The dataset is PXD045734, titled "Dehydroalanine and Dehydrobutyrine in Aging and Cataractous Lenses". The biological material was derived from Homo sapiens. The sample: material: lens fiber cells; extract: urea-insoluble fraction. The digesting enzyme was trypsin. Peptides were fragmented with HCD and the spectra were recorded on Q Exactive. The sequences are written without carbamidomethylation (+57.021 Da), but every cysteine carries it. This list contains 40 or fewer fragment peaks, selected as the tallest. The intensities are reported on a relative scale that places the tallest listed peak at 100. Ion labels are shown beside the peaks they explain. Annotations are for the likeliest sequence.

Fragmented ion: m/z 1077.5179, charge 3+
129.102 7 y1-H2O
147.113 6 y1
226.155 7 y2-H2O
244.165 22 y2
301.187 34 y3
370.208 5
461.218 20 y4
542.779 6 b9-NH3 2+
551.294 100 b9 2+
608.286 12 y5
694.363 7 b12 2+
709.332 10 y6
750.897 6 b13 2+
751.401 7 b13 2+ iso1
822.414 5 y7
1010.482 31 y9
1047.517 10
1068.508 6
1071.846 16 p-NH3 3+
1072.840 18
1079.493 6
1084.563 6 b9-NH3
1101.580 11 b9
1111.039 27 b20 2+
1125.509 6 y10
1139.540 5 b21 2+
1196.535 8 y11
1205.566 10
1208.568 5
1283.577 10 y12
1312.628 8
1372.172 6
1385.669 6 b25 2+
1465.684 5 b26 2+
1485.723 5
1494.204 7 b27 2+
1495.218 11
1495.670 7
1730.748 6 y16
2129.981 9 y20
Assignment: RYRLPSNVDQSALSCSLSADGMLTFCGPK
Estimated probability: 0.99
Lower-ranked matches: nothing close
Mods: only the fixed ones
Chemical formula: C136H220N40O45S3
Calculated mass: 3229.5318 Da
Precursor error: +0.0 ppm
Backbone bonds with an ion: 15 of 28
From protein: Alpha-crystallin A chain (CRYAA, P02489)
Position in protein: 117-145
Measured neutral mass: 3229.532 Da